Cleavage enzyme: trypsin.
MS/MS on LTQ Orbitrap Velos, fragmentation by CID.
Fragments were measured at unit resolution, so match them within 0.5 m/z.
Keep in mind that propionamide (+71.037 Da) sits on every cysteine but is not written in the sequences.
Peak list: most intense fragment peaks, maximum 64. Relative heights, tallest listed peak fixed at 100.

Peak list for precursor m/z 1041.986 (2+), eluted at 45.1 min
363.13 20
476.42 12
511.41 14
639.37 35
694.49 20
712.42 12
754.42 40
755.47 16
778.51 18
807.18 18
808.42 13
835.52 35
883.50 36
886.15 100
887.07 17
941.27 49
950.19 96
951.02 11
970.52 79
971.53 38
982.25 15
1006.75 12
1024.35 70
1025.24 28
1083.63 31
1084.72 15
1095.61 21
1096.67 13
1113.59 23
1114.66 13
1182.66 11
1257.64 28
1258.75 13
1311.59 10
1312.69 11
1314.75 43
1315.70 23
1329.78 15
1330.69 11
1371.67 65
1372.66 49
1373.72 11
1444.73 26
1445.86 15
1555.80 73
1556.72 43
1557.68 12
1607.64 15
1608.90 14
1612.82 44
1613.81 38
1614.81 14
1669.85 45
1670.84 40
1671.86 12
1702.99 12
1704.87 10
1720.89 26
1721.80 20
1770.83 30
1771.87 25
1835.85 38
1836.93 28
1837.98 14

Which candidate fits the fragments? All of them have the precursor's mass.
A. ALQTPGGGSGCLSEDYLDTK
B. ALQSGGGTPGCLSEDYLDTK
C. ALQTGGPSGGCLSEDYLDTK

Candidate C.

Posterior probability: 99%
Peak labels: [(363.13, "y3"), (476.42, "y4"), (511.41, "b6-NH3"), (639.37, "y5"), (694.49, "b8-H2O"), (712.42, "b8"), (754.42, "y6"), (755.47, "y6 M+1"), (778.51, "y14++"), (807.18, "y15++"), (835.52, "y16++"), (883.50, "y7"), (886.15, "y17++"), (950.19, "y18++"), (970.52, "y8"), (971.53, "y8 M+1"), (1006.75, "y19++"), (1083.63, "y9"), (1084.72, "y9 M+1"), (1095.61, "b12-H2O"), (1096.67, "b12-H2O M+1"), (1113.59, "b12"), (1114.66, "b12 M+1"), (1182.66, "b13-H2O"), (1257.64, "y10"), (1258.75, "y10 M+1"), (1311.59, "b14-H2O"), (1312.69, "b14-NH3"), (1314.75, "y11"), (1315.70, "y11 M+1"), (1329.78, "b14"), (1330.69, "b14 M+1"), (1371.67, "y12"), (1372.66, "y12 M+1"), (1444.73, "b15"), (1445.86, "b15 M+1"), (1555.80, "y14"), (1556.72, "y14 M+1"), (1607.64, "b16"), (1612.82, "y15"), (1613.81, "y15 M+1"), (1669.85, "y16"), (1670.84, "y16 M+1"), (1720.89, "b17"), (1721.80, "b17 M+1"), (1770.83, "y17"), (1771.87, "y17 M+1"), (1835.85, "b18"), (1836.93, "b18 M+1")]